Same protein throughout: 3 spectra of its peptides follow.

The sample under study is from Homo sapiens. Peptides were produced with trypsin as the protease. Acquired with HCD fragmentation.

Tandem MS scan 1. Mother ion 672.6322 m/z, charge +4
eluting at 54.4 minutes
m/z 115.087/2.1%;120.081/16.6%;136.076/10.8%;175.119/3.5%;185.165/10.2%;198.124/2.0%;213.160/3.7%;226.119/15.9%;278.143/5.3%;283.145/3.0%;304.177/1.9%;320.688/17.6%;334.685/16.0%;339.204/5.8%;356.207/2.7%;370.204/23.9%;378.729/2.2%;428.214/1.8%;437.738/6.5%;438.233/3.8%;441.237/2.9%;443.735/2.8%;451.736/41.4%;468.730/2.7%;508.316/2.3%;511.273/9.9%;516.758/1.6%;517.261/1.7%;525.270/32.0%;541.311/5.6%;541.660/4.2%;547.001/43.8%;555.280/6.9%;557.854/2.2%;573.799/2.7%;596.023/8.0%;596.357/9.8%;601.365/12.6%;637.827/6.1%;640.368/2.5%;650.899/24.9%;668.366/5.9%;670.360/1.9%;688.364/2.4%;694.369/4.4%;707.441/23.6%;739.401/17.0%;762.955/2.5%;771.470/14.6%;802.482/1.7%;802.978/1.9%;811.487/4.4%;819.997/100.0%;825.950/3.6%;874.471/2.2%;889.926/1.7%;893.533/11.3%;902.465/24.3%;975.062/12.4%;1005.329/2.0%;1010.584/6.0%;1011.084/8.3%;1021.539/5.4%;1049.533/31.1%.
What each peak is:
mz,ion
175.119,y1
508.316,y9^2
557.854,y10^2
601.365,y11^2
650.899,y12^2
707.441,y13^2
771.470,y14^2
819.997,y15^2
547.001,y15^3
893.533,y16^2
596.023,y16^3
975.062,y17^2
1010.584,y18^2
304.177,b2
441.237,b3
555.280,b4
278.143,b4^2
668.366,b5
334.685,b5^2
739.401,b6
370.204,b6^2
902.465,b7
451.736,b7^2
1049.533,b8
525.270,b8^2
573.799,b9^2
637.827,b10^2
694.369,b11^2
762.955,y14-NH3^2
811.487,y15-NH3^2
516.758,b8-NH3^2
640.368,a5
874.471,a7
1021.539,a8
185.165,int. IV-CO
198.124,int. PQ-CO
213.160,int. IV
226.119,int. PQ
339.204,int. PQI
120.081,imm F
136.076,imm Y
517.261,b8-NH3^2 M+1
596.357,y16^3 M+1
1011.084,y18^2 M+1
Best match: FRHNIAYFPQIVSVAARMLKVAR (0.99)

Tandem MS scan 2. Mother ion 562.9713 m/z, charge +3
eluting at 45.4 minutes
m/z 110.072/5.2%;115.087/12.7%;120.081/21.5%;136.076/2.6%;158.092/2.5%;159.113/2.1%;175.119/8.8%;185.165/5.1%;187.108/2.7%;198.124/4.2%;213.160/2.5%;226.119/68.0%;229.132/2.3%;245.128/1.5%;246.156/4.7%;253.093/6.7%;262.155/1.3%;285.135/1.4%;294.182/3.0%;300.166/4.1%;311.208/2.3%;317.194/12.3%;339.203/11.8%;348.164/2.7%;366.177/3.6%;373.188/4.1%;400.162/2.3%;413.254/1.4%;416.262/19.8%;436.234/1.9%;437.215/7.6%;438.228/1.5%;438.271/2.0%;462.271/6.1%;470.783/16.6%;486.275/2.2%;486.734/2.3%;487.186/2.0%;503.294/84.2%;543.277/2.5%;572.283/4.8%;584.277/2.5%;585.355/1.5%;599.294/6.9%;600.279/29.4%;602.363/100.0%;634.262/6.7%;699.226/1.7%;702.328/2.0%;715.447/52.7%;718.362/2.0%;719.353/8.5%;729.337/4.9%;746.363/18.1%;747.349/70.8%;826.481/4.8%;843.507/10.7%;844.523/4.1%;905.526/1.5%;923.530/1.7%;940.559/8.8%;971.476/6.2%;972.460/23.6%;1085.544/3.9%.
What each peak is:
mz,ion
175.119,y1
246.156,y2
317.194,y3
416.262,y4
503.294,y5
602.363,y6
715.447,y7
843.507,y8
940.559,y9
470.783,y9^2
253.093,b2
366.177,b3
437.215,b4
600.279,b5
747.349,b6
972.460,b8
486.734,b8^2
1085.544,b9
543.277,b9^2
158.092,y1-NH3
229.132,y2-NH3
300.166,y3-NH3
826.481,y8-NH3
413.254,y8-H2O^2
923.530,y9-NH3
462.271,y9-NH3^2
348.164,b3-H2O
729.337,b6-H2O
572.283,a5
719.353,a6
159.113,int. VS-CO
185.165,int. IV-CO
187.108,int. VS
198.124,int. PQ-CO
213.160,int. IV
226.119,int. PQ
245.128,int. FP
339.203,int. PQI
373.188,int. FPQ
438.271,int. PQIV
486.275,int. FPQI
110.072,imm H
120.081,imm F
136.076,imm Y
Best match: HN[+0.9840]IAYFPQIVSVAAR (0.99)

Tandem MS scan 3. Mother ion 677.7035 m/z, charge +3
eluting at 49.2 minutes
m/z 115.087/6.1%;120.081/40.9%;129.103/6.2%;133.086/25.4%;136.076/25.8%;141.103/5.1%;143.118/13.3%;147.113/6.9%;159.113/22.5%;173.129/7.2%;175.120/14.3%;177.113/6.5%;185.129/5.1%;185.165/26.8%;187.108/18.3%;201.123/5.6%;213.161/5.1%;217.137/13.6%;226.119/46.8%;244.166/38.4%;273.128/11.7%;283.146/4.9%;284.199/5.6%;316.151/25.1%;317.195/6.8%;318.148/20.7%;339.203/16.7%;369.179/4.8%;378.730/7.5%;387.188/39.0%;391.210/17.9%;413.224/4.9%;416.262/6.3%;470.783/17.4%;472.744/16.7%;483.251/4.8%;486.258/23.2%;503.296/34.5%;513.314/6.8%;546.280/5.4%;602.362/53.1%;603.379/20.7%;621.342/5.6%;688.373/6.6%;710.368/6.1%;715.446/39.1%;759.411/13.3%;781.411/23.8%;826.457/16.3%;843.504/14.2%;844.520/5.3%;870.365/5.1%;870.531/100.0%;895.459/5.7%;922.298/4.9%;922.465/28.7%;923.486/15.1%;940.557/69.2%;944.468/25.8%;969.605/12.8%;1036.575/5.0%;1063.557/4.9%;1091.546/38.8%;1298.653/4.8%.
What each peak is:
mz,ion
175.120,y1
317.195,y3
416.262,y4
503.296,y5
602.362,y6
715.446,y7
843.504,y8
940.557,y9
470.783,y9^2
483.251,b3
710.368,b5
781.411,b6
391.210,b6^2
944.468,b7
472.744,b7^2
1091.546,b8
546.280,b8^2
1298.653,b10-H2O
159.113,int. VS-CO
185.129,int. IA
185.165,int. IV-CO
187.108,int. VS
213.161,int. IV
226.119,int. PQ
339.203,int. PQI
120.081,imm F
136.076,imm Y
Best match: [+42.0106]-FRHNIAYFPQIVSVAAR (0.99)

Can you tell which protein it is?
Isochorismatase domain-containing protein 2 (ISOC2, Q96AB3).

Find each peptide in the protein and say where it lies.
FRHNIAYFPQIVSVAAR (27-43), FRHNIAYFPQIVSVAARMLKVAR (27-49), HNIAYFPQIVSVAAR (29-43).

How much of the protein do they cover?
Sequence coverage: 23/205 residues, 11%.